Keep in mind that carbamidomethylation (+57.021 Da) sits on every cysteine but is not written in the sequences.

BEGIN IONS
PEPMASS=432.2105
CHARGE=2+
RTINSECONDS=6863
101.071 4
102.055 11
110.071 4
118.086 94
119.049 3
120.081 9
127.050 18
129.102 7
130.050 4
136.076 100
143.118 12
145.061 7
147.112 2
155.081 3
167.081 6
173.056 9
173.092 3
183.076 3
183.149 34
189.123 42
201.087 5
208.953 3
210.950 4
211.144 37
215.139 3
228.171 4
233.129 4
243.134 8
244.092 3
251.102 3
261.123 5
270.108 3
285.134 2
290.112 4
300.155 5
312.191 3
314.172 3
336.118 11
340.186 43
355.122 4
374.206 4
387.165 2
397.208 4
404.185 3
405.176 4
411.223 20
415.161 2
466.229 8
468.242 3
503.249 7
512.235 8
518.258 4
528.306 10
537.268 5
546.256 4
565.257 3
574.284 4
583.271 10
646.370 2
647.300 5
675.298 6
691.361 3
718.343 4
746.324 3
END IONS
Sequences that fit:
1) GDYPLEAV: very likely
PTMs: none
Monoisotopic mass: 862.4072 Da
Error: -0.9 ppm
Protein match: Pyruvate kinase PKM (PKM, P14618)
Residues: 368-375
Protein's organism: Homo sapiens
Specificity: one end was not made by the enzyme
Fragment ions: imm. E at 102.06, y1 at 118.09, imm. Y at 136.08, a2 at 145.06, b2 at 173.06, int(EA-CO) at 173.09, int(EA-H2O) at 183.08, int(PL-CO) at 183.15, y2 at 189.12, int(EA) at 201.09, int(PL) at 211.14, int(LE-CO) at 215.14, int(YP-CO) at 233.13, int(LE) at 243.13, int(YP) at 261.12, y3-H2O at 300.16, int(LEA) at 314.17, b3 at 336.12, int(PLE) at 340.19, int(YPL) at 374.21, int(PLEA) at 411.22, b4-H2O at 415.16, int(YPLE) at 503.25, a5 at 518.26, y5 at 528.31, b5 at 546.26, a6 at 647.30, b6 at 675.30, y6 at 691.36

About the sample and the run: This one is from Homo sapiens. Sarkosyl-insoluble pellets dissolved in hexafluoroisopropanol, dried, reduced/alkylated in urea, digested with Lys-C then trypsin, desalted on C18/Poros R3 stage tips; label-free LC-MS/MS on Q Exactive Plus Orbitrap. Sample conditions: material: brain; extract: sarkosyl-insoluble fraction; method: label-free LC-MS/MS, Q Exactive Plus. Digestion of the proteins employed trypsin. MS2 fragmentation method: HCD.